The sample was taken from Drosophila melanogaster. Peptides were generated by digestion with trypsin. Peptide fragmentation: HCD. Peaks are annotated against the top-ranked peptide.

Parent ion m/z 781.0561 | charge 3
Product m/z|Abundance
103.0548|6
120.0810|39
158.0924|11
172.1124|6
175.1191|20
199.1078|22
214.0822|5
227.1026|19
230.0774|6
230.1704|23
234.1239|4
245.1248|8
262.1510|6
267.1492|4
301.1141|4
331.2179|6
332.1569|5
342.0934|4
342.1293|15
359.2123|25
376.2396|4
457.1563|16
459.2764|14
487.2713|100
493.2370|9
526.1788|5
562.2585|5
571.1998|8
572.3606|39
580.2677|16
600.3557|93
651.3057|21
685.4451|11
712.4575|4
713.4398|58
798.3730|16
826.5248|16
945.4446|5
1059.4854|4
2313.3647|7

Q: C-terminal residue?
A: Arginine (R)

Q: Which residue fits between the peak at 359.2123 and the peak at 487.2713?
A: Here the gap is 128.0590, a match for glutamine (Q) with its residue mass of 128.0586.

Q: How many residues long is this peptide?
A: It has 19 residues.

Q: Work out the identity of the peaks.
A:
b2: 487.2713
b3: 600.3557
b4: 713.4398
a3: 572.3606
Imm-F: 120.0810
b1: 359.2123
intact tag: 230.1704
internal-PE-CO: 199.1078
y7: 651.3057
y1: 175.1191
internal-PE: 227.1026
y6: 580.2677
y8: 798.3730
internal-PEDD: 457.1563
b5: 826.5248
internal-PED: 342.1293
a2: 459.2764
a4: 685.4451
y1-NH3: 158.0924
y5: 493.2370
internal-PEDDN: 571.1998
y2-NH3: 245.1248
internal-DN: 230.0774
y2: 262.1510
a1: 331.2179
y6-H2O: 562.2585
y3-NH3: 332.1569
y9: 945.4446
y10: 1059.4854

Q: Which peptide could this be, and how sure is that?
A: (tmt)-EQLILPEDDNFFASGSSSR (confident)